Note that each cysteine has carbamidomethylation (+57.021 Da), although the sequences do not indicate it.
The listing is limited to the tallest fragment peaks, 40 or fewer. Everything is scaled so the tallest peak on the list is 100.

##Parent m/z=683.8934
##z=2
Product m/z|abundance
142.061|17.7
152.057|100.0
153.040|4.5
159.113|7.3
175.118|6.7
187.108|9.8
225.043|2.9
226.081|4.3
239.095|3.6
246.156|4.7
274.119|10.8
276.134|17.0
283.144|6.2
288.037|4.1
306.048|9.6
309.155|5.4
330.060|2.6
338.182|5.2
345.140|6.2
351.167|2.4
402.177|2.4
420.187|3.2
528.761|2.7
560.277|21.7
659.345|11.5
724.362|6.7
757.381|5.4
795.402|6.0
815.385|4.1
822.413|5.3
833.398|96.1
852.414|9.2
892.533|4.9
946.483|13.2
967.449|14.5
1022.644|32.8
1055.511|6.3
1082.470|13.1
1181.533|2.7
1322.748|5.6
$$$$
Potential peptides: {"TQDLPLIRPASR": 0.60}
Precursor neutral mass: 1365.772 Da
Interpreted peaks:
1022.644 y9
175.118 y1
345.140 b3
892.533 y8-17

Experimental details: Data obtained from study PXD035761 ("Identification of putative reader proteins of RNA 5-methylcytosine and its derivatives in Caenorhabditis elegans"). The specimen is from Caenorhabditis elegans. Experimental condition: material: whole worm lysate, RNA bait pulldown; time: gravid adult; medium: NGM plates with E. coli HB101. Enzyme: trypsin. Data were collected on Q Exactive. Fragment m/z values are singly charged equivalents where a charge could be assigned, and as recorded otherwise.